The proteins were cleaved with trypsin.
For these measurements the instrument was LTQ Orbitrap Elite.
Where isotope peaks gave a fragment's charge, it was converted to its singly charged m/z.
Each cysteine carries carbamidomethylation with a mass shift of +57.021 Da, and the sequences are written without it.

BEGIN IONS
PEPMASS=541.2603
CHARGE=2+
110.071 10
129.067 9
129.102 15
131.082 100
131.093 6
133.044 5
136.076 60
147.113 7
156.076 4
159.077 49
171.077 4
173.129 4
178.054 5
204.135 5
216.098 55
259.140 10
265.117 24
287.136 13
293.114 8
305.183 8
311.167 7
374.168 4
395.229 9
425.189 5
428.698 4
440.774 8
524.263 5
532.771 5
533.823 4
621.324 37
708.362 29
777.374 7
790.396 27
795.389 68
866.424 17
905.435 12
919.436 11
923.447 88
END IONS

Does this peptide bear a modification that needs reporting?
No, none.

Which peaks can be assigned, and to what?
147.113 → y1 +K
395.229 → y3 +FT
621.324 → y5 +PE
311.167 → y5++
708.362 → y6 +S
795.389 → y7 +S
866.424 → y8 +A
923.447 → y9 +G
159.077 → b2 +SA
216.098 → b3 +G
287.136 → b4 +A
374.168 → b5 +S
129.102 → y1-H2O
777.374 → y7-H2O
905.435 → y9-H2O
131.082 → a2
259.140 → a4
129.067 → AG internal

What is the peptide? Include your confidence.
SAGASSPEFTK - 0.99